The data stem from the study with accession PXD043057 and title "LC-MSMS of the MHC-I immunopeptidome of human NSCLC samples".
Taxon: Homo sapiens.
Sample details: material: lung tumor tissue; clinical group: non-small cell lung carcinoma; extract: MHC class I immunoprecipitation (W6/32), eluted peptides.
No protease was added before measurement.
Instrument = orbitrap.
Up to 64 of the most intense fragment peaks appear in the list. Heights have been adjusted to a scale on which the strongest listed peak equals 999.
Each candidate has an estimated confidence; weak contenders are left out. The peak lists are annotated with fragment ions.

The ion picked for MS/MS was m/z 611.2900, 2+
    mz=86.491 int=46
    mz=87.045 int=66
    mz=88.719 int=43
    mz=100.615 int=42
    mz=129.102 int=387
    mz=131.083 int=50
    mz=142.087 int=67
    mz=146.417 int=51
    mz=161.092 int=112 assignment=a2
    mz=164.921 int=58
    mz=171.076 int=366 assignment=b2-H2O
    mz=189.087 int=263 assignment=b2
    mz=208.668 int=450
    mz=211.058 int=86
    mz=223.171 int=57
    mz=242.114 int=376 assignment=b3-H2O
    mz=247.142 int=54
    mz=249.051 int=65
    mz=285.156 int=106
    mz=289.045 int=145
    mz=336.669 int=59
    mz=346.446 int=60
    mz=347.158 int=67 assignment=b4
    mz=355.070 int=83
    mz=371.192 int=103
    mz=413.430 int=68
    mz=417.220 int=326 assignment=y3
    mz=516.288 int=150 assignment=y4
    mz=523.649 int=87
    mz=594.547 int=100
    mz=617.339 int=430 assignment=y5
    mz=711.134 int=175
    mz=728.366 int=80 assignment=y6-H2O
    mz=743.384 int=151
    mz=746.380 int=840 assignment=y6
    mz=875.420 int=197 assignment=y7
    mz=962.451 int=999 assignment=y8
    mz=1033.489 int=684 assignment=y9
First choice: STASEETVQNR, 0.99
Elemental formula: C47H80N16O22
Calculated mass: 1220.5633 Da
Cleavages seen: 7 of 10
Protein: WD repeat-containing protein 62 (WDR62, O43379)
Protein positions: 49-59
Organism: Homo sapiens
Precursor neutral mass: 1220.565 Da
Stretches of unproven order: S1-T2, Q9-R11